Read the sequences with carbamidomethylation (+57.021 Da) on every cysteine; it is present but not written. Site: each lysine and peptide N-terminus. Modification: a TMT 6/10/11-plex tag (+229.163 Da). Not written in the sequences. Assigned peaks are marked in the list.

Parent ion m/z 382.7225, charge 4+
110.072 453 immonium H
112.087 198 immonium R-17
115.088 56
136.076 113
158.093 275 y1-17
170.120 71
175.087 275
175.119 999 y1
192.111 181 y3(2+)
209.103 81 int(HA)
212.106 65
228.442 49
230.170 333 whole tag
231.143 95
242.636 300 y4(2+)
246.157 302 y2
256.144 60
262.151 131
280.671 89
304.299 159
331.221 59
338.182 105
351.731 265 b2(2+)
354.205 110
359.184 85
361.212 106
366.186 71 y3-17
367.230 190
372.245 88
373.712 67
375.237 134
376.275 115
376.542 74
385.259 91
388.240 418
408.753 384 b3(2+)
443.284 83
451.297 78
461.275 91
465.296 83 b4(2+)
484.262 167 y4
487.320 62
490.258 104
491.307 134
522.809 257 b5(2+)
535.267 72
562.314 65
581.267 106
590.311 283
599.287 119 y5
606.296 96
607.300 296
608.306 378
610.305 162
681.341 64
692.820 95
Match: KN(deam)NIDTHAR
ID confidence: 0.80
Other candidates: KNN(deam)IDTHAR [0.15]
Protein match: Nardilysin (Nrdc, P47245)
Location: 368-376
Species: Rattus norvegicus

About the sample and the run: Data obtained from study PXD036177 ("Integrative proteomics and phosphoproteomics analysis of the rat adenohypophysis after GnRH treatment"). The sample was obtained from Rattus norvegicus. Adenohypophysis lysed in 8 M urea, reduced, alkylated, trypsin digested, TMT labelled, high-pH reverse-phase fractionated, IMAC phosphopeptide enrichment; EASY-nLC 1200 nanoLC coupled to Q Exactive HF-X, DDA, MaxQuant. Sample details: material: adenohypophysis; multiplexed conditions: negative control and GnRH (gonadorelin) treated. The sample was digested using trypsin. Fragmentation | HCD.